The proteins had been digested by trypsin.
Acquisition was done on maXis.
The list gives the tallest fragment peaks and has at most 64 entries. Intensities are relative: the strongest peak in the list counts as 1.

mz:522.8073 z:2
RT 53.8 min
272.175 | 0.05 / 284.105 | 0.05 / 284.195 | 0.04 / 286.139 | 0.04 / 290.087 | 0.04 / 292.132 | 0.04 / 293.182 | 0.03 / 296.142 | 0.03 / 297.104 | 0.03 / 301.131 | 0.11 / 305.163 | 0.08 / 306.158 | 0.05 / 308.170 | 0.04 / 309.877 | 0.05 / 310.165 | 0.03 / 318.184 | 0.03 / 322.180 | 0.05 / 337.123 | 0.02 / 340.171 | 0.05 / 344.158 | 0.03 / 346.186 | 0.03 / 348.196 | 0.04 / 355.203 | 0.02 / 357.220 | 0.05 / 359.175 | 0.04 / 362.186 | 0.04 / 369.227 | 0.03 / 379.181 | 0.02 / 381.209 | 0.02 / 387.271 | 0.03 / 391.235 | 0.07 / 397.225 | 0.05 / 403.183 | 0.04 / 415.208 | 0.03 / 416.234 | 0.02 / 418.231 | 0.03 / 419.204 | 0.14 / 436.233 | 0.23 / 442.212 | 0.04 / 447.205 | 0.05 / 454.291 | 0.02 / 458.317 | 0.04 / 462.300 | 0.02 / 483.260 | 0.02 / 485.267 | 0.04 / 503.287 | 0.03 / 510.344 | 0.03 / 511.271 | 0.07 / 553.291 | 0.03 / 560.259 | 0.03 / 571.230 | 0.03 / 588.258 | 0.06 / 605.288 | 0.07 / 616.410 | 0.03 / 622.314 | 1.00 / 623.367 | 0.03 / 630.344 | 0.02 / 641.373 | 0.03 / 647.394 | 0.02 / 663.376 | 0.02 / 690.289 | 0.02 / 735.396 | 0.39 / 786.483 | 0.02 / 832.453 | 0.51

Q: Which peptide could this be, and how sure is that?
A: VIPLWNFR
Conf.: 99%

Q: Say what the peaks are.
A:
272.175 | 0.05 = none / 284.105 | 0.05 = none / 284.195 | 0.04 = none / 286.139 | 0.04 = none / 290.087 | 0.04 = none / 292.132 | 0.04 = none / 293.182 | 0.03 = none / 296.142 | 0.03 = none / 297.104 | 0.03 = none / 301.131 | 0.11 = int(WN) / 305.163 | 0.08 = y2-NH3+ / 306.158 | 0.05 = none / 308.170 | 0.04 = none / 309.877 | 0.05 = none / 310.165 | 0.03 = none / 318.184 | 0.03 = none / 322.180 | 0.05 = none / 337.123 | 0.02 = none / 340.171 | 0.05 = none / 344.158 | 0.03 = none / 346.186 | 0.03 = none / 348.196 | 0.04 = none / 355.203 | 0.02 = none / 357.220 | 0.05 = none / 359.175 | 0.04 = none / 362.186 | 0.04 = none / 369.227 | 0.03 = none / 379.181 | 0.02 = none / 381.209 | 0.02 = none / 387.271 | 0.03 = none / 391.235 | 0.07 = none / 397.225 | 0.05 = int(PLW) / 403.183 | 0.04 = none / 415.208 | 0.03 = none / 416.234 | 0.02 = none / 418.231 | 0.03 = none / 419.204 | 0.14 = y3-NH3+ / 436.233 | 0.23 = y3+ / 442.212 | 0.04 = none / 447.205 | 0.05 = none / 454.291 | 0.02 = none / 458.317 | 0.04 = none / 462.300 | 0.02 = none / 483.260 | 0.02 = none / 485.267 | 0.04 = none / 503.287 | 0.03 = none / 510.344 | 0.03 = none / 511.271 | 0.07 = none / 553.291 | 0.03 = none / 560.259 | 0.03 = none / 571.230 | 0.03 = none / 588.258 | 0.06 = none / 605.288 | 0.07 = y4-NH3+ / 616.410 | 0.03 = none / 622.314 | 1.00 = y4+ / 623.367 | 0.03 = none / 630.344 | 0.02 = none / 641.373 | 0.03 = none / 647.394 | 0.02 = none / 663.376 | 0.02 = none / 690.289 | 0.02 = none / 735.396 | 0.39 = y5+ / 786.483 | 0.02 = none / 832.453 | 0.51 = y6+

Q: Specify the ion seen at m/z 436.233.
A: m/z 436.233 corresponds to y3+, i.e. the last 3 residues (NFR), charge 1+.

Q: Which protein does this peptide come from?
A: Predicted protein (LOC123413430, F2D5A9), residues 158 to 165.